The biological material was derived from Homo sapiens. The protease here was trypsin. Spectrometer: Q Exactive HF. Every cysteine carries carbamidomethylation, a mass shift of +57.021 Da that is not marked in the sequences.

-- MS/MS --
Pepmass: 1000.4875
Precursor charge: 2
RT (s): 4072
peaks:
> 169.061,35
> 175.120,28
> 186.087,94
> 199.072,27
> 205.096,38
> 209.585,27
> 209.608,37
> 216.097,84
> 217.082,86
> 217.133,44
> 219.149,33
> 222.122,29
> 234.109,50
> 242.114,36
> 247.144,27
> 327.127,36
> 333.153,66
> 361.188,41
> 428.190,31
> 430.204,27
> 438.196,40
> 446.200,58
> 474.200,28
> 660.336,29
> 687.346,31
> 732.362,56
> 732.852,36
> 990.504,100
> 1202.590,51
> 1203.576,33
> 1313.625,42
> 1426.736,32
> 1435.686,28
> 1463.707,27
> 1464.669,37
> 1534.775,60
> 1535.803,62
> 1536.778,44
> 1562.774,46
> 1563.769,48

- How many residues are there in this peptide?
  Its length is 18 residues.

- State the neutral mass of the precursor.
  1998.960 Da; that is (m/z − 1.00728) times 2.

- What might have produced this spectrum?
  #1 SGPFGQIFRPDNFVFGQS (prob. 0.99)

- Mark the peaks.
  internal-GQ 186.087, internal-FG 205.096, y2-H2O 216.097, y2-NH3 217.082, internal-FV-CO 219.149, y2 234.109, b3 242.114, internal-FV 247.144, internal-PDN 327.127, internal-FGQ 333.153, internal-NFV 361.188, b5-H2O 428.190, y4 438.196, b5 446.200, internal-PDNF 474.200, b7 687.346, b13++ 732.362, b9 990.504, b11 1202.590, y11 1313.625, y12 1426.736, b13 1463.707, a14 1534.775, y13-H2O 1536.778, b14 1562.774, b14 M+1 1563.769

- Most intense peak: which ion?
  The peak at m/z 990.504 is the ion b9, which here means the first 9 residues (SGPFGQIFR), charge 1+.

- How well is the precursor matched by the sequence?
  We calculate m/z 1000.4867, so the error is +0.8 ppm.

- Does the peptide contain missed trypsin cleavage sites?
  None present.

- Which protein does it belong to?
  Tubulin beta-4A chain (TUBB4A, P04350), residues 78 to 95 (not unique: other genes encoding it, 4).